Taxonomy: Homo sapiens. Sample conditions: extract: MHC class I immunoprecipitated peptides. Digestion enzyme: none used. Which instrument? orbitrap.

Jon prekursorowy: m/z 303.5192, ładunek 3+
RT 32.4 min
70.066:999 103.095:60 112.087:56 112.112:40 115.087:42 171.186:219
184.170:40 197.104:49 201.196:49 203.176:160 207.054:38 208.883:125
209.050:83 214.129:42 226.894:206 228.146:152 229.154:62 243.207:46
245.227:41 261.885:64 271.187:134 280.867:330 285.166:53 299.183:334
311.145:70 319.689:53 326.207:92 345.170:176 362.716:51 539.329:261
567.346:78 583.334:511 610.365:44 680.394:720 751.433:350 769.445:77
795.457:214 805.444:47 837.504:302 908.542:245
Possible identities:
1) RAARGAPPL: 95%
Mods: none; Chemical formula: C39H69N15O10; Monoisotopic mass: 907.5352 Da; Precursor error: +0.6 ppm; Share of listed intensity explained: 44%; Bond coverage: 4 of 8; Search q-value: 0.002; Protein's organism: Homo sapiens; Precursor neutral mass: 907.536 Da
Labelled peaks:
- imm(P), 70.066
- imm(R-NH3), 112.087
- int. RG, 214.129
- b2, 228.146
- y2, 229.154
- a3, 271.187
- int. ARG, 285.166
- b3, 299.183
- y3, 326.207
- y6, 610.365
- b7, 680.394
- p, 908.542